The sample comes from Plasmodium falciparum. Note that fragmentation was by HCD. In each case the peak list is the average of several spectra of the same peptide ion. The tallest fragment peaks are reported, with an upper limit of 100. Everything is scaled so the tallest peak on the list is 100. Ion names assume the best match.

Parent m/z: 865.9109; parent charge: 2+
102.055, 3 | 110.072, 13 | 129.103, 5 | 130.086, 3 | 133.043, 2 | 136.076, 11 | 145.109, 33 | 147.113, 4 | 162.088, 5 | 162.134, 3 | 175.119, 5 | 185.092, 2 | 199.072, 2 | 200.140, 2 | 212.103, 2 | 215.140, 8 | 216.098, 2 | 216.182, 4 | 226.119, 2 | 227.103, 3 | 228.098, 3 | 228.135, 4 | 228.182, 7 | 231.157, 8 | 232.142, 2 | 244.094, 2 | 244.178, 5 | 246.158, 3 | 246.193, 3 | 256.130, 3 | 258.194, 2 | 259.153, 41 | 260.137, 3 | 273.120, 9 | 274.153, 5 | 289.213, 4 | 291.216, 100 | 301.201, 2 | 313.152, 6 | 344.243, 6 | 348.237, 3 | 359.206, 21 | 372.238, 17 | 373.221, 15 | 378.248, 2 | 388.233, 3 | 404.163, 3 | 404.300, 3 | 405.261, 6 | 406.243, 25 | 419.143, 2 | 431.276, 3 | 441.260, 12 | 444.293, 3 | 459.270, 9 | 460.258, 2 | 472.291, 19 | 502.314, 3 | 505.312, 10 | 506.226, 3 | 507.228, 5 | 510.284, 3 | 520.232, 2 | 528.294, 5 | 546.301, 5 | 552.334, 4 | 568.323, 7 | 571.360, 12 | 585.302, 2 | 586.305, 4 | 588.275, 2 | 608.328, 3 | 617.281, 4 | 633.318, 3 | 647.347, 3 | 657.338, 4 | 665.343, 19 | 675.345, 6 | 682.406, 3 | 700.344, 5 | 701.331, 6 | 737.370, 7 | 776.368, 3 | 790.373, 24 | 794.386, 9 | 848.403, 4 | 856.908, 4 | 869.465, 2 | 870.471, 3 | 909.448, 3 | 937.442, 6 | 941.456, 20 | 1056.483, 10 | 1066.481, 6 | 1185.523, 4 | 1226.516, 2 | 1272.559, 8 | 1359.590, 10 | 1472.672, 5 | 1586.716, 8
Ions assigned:
102.06 → imm E
133.04 → imm C(cam)
145.11 → whole tag
231.16 → a1
259.15 → b1
291.22 → y1
344.24 → a2
372.24 → b2
388.23 → y2-H2O
406.24 → y2
419.14 → internal SSED
431.28 → a3
441.26 → b3-H2O
459.27 → b3
505.31 → y3
520.23 → y7-NH3++
528.29 → b4-H2O
546.30 → b4
647.35 → a5
657.34 → b5-H2O
665.34 → y4
675.35 → b5
776.37 → y5-H2O
790.37 → b6
794.39 → y5
856.91 → precursor-H2O++
909.45 → a7
937.44 → b7
941.46 → y6
1056.48 → y7
1066.48 → b8
1185.52 → y8
1226.52 → b9
1272.56 → y9
1359.59 → y10
1472.67 → y11
Assignment: (itraq4)-NLSSEDFEC(cam)VDK(itraq4) [confident]
Modified residues: an iTRAQ 4-plex tag on the N-terminus, carbamidomethylation on C9 and an iTRAQ 4-plex tag on K12; Formula: C67[13C]6H115N17[15N]2O27S; Order not shown by the fragments: none